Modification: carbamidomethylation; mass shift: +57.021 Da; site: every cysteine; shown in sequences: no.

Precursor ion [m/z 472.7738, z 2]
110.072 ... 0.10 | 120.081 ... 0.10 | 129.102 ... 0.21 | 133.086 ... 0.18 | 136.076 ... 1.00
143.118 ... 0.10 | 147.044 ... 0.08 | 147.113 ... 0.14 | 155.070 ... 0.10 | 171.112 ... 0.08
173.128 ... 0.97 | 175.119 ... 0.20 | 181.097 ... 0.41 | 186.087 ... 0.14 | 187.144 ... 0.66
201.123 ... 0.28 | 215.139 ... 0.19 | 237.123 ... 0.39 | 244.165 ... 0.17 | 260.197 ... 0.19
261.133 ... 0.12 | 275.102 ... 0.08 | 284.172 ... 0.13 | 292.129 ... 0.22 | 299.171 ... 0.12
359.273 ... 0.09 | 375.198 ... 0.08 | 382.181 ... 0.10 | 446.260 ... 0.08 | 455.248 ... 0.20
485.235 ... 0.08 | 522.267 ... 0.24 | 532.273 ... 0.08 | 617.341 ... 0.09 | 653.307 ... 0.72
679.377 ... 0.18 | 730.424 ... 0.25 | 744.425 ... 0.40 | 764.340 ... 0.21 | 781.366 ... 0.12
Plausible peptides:
  TVANIADIK [99%]
Chemical formula: C41H73N11O14
Backbone bonds with an ion: 4 of 8
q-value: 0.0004
Protein: Uncharacterized protein (A0A0F7SV67)
Residues: 79-87
Organism: Phaffia rhodozyma
Order taken from the database: T1-V2, A3-I5, A6-D7
Fragment matches:
129.102 → y1-18
147.113 → y1
173.128 → a2
201.123 → b2
244.165 → a3
260.197 → y2
299.171 → internal ANI
446.260 → y4
744.425 → y7
Another precursor seems to contribute: YQMFAER/2 at m/z 472.72, with y1 175.119, b2 292.129, y3 375.198, y4 522.267, y5 653.307, y6 781.366

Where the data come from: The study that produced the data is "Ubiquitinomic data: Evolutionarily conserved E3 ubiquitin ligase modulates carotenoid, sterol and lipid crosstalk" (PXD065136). Origin (species): Phaffia rhodozyma. Recorded for this sample: strain: CBS 6938; material: cells; time: 12 h culture; extract: K-ε-GG ubiquitin remnant peptide enrichment. Cleaved with trypsin. Acquisition: HCD on Q Exactive HF-X.